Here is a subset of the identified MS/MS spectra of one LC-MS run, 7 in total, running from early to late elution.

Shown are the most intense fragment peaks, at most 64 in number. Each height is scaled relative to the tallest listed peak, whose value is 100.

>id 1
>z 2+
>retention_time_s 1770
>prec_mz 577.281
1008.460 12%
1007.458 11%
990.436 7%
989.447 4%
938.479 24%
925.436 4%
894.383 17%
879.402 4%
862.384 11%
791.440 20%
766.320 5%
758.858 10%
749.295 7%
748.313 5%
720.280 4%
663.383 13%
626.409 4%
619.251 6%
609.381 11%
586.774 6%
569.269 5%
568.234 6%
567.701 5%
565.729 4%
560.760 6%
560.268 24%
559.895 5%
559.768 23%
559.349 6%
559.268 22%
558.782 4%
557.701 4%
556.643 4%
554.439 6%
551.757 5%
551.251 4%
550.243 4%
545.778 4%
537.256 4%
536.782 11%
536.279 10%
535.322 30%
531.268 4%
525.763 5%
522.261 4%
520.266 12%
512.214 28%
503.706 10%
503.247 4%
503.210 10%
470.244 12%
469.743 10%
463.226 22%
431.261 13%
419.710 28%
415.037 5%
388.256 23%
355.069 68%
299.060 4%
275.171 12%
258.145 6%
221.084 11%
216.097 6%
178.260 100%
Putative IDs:
#1 KEMDDFLQK (confidence 0.85)
Molecular formula: C50H80N12O17S; Cleavages seen: 5 of 8; Protein match: Phosphomannomutase 2 (PMM2, O15305)
Assignments: b2 at 258.145 | y2 at 275.171 | y3 at 388.256 | y4 at 535.322 | b5 at 619.251 | b6-17 at 749.295 | b6 at 766.320 | b7 at 879.402 | b8-18 at 989.447 | b8-17 at 990.436 | b8 at 1007.458 | b8 isotope at 1008.460

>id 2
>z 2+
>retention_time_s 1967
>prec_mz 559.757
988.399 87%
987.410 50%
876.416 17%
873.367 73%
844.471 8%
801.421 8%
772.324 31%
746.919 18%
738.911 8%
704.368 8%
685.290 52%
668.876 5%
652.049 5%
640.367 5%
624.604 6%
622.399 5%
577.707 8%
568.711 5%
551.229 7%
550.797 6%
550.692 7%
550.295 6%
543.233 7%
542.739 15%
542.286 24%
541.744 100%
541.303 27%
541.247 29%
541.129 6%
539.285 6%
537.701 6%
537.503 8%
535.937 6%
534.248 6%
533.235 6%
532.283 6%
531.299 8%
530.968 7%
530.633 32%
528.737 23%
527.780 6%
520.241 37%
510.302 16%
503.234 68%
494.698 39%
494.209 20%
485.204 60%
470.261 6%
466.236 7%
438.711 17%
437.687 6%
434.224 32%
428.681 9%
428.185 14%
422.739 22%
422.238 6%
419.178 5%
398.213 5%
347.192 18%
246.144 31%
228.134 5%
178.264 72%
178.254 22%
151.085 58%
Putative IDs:
#1 [Acetyl]-AEGDNRSTNL (confidence 0.98)
Molecular formula: C43H71N15O20; Cleavages seen: 7 of 9; Protein match: ADP-ribosylation factor-like protein 6-interacting protein 1 (ARL6IP1, Q15041)
Assignments: y2-18 at 228.134 | y2 at 246.144 | y3 at 347.192 | b8-18^2+ at 428.185 | y4 at 434.224 | y8^2+ at 438.711 | b9-18^2+ at 485.204 | b9^2+ at 494.209 | y9^2+ at 503.234 | b6 at 685.290 | y6 at 704.368 | b7 at 772.324 | b8 at 873.367 | y8 at 876.416 | b9 at 987.410

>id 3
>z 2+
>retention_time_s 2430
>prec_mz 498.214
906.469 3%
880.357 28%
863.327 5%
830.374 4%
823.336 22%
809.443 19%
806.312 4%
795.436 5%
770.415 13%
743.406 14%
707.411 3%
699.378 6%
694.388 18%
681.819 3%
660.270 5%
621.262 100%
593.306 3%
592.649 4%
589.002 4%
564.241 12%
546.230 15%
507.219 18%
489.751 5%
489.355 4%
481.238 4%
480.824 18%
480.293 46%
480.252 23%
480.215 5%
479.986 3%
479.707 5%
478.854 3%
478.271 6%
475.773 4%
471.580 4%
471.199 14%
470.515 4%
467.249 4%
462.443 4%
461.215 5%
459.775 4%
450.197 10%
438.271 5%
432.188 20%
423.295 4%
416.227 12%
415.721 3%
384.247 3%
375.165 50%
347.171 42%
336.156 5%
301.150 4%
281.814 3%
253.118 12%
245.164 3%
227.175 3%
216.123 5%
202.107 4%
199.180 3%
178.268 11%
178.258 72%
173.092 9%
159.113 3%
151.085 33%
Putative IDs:
#1 GGPYGGGNYGP (confidence 0.99)
Molecular formula: C44H58N12O15; Cleavages seen: 7 of 10; Protein match: Heterogeneous nuclear ribonucleoproteins A2/B1 (HNRNPA2B1, P22626)
Assignments: y2 at 173.092 | y3 at 336.156 | a4 at 347.171 | b4 at 375.165 | b5 at 432.188 | y4 at 450.197 | b6-18 at 471.199 | y5 at 507.219 | b7 at 546.230 | y6 at 564.241 | y7 at 621.262 | b8 at 660.270 | b9-17 at 806.312 | b9 at 823.336 | b10-17 at 863.327 | b10 at 880.357

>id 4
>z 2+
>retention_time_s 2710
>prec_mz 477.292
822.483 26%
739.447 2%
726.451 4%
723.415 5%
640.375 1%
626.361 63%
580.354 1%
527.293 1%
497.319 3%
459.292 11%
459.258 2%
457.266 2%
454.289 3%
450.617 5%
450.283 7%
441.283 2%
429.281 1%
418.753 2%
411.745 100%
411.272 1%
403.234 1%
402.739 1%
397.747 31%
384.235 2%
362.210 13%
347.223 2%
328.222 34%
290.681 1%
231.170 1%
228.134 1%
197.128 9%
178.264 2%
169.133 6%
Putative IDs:
#1 VQRLEPVI (confidence 0.99)
Molecular formula: C43H76N12O12; Cleavages seen: 6 of 7
Assignments: internal-PV-28 at 169.133 | internal-PV at 197.128 | b2 at 228.134 | y2 at 231.170 | y3 at 328.222 | b6^2+ at 362.210 | b3 at 384.235 | b7-18^2+ at 402.739 | b7-17^2+ at 403.234 | b7^2+ at 411.745 | y7-18^2+ at 418.753 | y4 at 457.266 | b4 at 497.319 | internal-QRLE at 527.293 | b5 at 626.361 | b6 at 723.415 | y6 at 726.451 | b7 at 822.483

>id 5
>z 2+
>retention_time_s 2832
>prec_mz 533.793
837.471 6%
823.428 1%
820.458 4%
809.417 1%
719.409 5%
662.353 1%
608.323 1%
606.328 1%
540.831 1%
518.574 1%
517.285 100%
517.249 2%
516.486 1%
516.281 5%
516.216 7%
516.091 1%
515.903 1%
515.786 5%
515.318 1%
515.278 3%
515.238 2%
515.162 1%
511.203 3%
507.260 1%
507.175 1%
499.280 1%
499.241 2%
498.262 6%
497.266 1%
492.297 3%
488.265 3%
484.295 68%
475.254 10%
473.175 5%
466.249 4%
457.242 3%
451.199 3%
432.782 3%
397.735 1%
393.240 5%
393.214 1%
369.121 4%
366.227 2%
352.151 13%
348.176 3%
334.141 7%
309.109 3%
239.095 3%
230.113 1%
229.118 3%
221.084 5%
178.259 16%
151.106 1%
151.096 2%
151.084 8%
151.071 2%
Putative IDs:
#1 TQKTFLTEV (confidence 0.90)
Molecular formula: C48H79N11O16; Cleavages seen: 6 of 8; Protein match: LIM domain kinase 2 (LIMK2, P53671)
Assignments: y2-18 at 229.118 | b2 at 230.113 | y3 at 348.176 | b8-18^2+ at 466.249 | b8^2+ at 475.254 | b5 at 606.328 | y5 at 608.323 | b6 at 719.409 | b7 at 820.458 | y7 at 837.471

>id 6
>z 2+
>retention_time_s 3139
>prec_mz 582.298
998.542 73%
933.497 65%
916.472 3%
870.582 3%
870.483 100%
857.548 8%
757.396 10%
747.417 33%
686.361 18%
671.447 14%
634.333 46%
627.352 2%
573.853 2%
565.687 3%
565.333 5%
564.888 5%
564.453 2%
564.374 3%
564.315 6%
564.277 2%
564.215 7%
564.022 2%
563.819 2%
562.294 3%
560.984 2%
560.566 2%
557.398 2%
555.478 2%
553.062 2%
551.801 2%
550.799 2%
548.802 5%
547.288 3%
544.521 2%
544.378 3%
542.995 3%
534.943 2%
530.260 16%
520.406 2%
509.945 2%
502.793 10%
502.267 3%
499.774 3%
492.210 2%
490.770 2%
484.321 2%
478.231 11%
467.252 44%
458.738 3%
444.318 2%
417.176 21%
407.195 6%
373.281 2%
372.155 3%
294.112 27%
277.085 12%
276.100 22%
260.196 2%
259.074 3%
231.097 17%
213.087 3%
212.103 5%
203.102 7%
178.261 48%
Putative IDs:
#1 TEWIRAIQM[Oxidation] (confidence 0.99)
Molecular formula: C51H82N14O15S; Cleavages seen: 7 of 8; Protein match: Pleckstrin (PLEK, P08567)
Assignments: a2 at 203.102 | b2-18 at 213.087 | b2 at 231.097 | y2-18 at 276.100 | y2-17 at 277.085 | y2 at 294.112 | y3 at 407.195 | b3 at 417.176 | y7-17^2+ at 458.738 | y7^2+ at 467.252 | y4 at 478.231 | b8-18^2+ at 490.770 | b8^2+ at 499.774 | a4 at 502.267 | b4 at 530.260 | y5 at 634.333 | b5 at 686.361 | y6 at 747.417 | b6 at 757.396 | b7 at 870.483 | y7-17 at 916.472 | y7 at 933.497 | b8 at 998.542

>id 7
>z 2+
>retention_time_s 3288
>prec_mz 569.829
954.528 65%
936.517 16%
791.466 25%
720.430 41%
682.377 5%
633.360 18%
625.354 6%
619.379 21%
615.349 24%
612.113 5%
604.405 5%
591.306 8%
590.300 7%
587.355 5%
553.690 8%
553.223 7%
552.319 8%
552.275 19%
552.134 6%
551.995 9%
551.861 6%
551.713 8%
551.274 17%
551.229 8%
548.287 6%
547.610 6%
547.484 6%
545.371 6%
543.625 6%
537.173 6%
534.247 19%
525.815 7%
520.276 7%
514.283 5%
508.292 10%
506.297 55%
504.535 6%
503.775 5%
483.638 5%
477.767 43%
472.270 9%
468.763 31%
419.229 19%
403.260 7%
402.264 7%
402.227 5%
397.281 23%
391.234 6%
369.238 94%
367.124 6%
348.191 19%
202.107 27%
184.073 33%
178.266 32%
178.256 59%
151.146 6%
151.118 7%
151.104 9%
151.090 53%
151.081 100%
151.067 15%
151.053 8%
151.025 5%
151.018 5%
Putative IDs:
#1 AIYATIPVYK (confidence 0.99)
Molecular formula: C56H87N11O14; Cleavages seen: 5 of 9; Protein match: Cleavage and polyadenylation specificity factor subunit 2 (CPSF2, Q9P2I0)
Assignments: b3 at 348.191 | y3-18 at 391.234 | b4 at 419.229 | y8-18^2+ at 468.763 | y8^2+ at 477.767 | y4 at 506.297 | b5 at 520.276 | b6-18 at 615.349 | y5 at 619.379 | b6 at 633.360 | y6 at 720.430 | y7 at 791.466 | y8-18 at 936.517 | y8 at 954.528

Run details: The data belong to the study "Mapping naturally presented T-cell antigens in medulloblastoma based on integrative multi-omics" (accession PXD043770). The sample was obtained from Homo sapiens. The sample: material: brain tumor tissue; clinical group: medulloblastoma; extract: HLA class I immunoprecipitation (W6/32). Which protease was used? None; the peptides were measured undigested. Acquisition details: instrument Orbitrap Fusion Lumos, fragmentation CID.